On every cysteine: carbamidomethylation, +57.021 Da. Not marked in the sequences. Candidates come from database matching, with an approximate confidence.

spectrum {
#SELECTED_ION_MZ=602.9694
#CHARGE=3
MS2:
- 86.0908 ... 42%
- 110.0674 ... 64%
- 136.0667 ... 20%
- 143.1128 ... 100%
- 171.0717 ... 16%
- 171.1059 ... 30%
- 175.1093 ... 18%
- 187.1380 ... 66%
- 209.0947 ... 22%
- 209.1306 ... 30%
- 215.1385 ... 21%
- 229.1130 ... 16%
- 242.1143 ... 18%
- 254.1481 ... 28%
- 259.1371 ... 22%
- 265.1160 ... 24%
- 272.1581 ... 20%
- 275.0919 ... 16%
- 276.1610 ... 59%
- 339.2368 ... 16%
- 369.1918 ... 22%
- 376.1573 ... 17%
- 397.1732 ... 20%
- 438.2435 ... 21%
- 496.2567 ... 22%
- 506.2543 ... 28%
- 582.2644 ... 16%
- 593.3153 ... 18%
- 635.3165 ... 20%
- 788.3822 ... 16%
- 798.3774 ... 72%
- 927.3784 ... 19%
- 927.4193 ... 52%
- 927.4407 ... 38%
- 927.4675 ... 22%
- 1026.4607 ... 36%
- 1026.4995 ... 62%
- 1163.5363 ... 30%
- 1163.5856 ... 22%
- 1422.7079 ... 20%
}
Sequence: GITISTAHVEYETETR, probability 0.90
Mods: none
Monoisotopic mass: 1805.8796 Da
Precursor error: +3.8 ppm
Bonds covered: 7 of 15
Protein: Elongation factor Tu (tuf, P33166)
Organism: Bacillus subtilis
Measured neutral mass: 1805.886 Da
Order not fixed by the main ion series: G1-T3, I4-A7, Y11-E12, T13-E14, T15-R16
Annotation:
m/z 254.1481: b3-H2O
m/z 259.1371: y2-NH3
m/z 272.1581: b3
m/z 276.1610: y2
m/z 496.2567: b10-H2O^2
m/z 506.2543: y4
m/z 582.2644: y9^2
m/z 798.3774: y6
m/z 927.4193: y7
m/z 1026.4607: y8
m/z 1163.5363: y9

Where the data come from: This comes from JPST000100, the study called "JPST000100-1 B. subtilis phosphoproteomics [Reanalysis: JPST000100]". The sample analysed here came from Bacillus subtilis. Sample details: extract: phosphopeptide enrichment. Proteins were proteolysed with trypsin. Acquired on TripleTOF 5600.